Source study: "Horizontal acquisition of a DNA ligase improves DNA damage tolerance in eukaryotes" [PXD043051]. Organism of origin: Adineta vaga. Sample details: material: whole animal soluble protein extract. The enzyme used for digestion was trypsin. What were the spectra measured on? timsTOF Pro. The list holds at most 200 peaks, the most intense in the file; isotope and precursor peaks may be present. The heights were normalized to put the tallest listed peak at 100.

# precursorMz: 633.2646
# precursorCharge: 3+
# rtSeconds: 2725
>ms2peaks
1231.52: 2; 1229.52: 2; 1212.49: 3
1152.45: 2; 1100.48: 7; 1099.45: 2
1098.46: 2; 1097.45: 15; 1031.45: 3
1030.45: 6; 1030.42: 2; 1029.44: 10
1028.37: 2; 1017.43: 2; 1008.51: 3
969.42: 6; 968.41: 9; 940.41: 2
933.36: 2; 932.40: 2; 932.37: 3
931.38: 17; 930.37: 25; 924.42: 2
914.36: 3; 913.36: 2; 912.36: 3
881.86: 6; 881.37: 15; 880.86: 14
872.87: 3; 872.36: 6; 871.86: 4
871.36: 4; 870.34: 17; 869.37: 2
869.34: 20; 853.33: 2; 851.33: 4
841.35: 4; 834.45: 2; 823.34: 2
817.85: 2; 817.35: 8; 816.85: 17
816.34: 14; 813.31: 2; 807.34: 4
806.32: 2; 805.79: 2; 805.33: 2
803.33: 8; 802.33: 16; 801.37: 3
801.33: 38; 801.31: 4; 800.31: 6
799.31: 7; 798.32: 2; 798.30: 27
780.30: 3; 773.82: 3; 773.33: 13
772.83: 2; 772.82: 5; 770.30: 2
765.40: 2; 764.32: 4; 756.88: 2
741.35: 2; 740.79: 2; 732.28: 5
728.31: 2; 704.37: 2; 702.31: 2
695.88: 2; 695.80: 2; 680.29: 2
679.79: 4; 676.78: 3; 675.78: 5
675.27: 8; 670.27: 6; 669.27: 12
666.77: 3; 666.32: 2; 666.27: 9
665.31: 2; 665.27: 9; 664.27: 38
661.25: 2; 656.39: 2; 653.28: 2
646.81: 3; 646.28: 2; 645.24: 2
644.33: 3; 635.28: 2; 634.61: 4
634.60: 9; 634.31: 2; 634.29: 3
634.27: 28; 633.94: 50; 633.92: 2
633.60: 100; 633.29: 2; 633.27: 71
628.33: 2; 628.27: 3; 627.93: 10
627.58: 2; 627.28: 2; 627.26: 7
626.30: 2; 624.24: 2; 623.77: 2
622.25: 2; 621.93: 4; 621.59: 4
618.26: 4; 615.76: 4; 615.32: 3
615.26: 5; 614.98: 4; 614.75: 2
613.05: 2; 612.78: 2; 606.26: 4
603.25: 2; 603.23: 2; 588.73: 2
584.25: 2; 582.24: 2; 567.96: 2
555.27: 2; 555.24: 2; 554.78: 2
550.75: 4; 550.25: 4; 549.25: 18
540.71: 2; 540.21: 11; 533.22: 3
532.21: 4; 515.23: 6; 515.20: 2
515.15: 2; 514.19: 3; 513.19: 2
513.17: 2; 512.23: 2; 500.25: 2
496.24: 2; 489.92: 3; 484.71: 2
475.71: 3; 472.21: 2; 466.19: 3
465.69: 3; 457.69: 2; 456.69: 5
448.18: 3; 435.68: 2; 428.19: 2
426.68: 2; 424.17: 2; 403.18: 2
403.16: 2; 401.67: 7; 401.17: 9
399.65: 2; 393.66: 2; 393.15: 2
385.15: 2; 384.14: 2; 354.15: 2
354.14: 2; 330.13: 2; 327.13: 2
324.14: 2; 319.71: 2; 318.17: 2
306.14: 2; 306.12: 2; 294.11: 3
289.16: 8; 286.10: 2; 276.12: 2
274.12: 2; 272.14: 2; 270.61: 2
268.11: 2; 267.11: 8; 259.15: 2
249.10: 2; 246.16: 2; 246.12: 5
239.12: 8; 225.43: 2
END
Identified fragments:
239.12 a2+
249.10 b2-H2O+
267.11 b2+
268.11 b2+ iso1
270.61 b4++
272.14 y2-NH3+
289.16 y2+
354.14 b3+
401.17 y6++
401.67 y6++ iso1
456.69 y7-H2O++
465.69 y7++
475.71 b8-H2O++
484.71 b8++
513.17 int. EHDM
515.23 y8++
532.21 int. ESWE
540.21 b4+
549.25 y4+
550.25 y4+ iso1
550.75 y9++
606.26 y10-H2O++
615.26 y10++
615.76 y10++ iso1
627.26 precursor-H2O+++
627.58 precursor-NH3+++
633.27 precursor+++
633.60 precursor+++ iso1
633.94 precursor+++ iso2
634.27 precursor+++ iso3
664.27 y5+
665.27 y5+ iso1
666.27 b11-H2O++
666.77 b11-H2O++ iso1
669.27 b5+
670.27 b5+ iso1
675.27 b11++
675.78 b11++ iso1
679.79 y11++
680.29 y11++ iso1
740.79 b12++
764.32 y12-NH3++
772.82 y12++
780.30 b6-H2O+
798.30 b6+
801.33 y6+
805.33 b13++
807.34 y13-H2O++
816.34 y13++
816.85 y13++ iso1
817.35 y13++ iso2
817.85 y13++ iso3
841.35 a7+
851.33 b7-H2O+
853.33 b14-H2O++
869.34 b7+
870.34 b7+ iso1
872.36 y14-NH3++
880.86 y14++
881.37 y14++ iso1
881.86 y14++ iso2
912.36 y7-H2O+
913.36 y7-H2O+ iso1
930.37 y7+
931.38 y7+ iso1
968.41 b8+
1029.44 y8+
1030.45 y8+ iso1
1031.45 y8+ iso2
1097.45 b9+
1098.46 b9+ iso1
1100.48 y9+
1212.49 y10-NH3+
1229.52 y10+
Possible peptides:
- HESWEEAVEHDMENR	high
PTMs: none | Elemental formula: C78H112N24O30S | Precursor mass error: +1.2 ppm | Cleavages seen: 13 of 14 | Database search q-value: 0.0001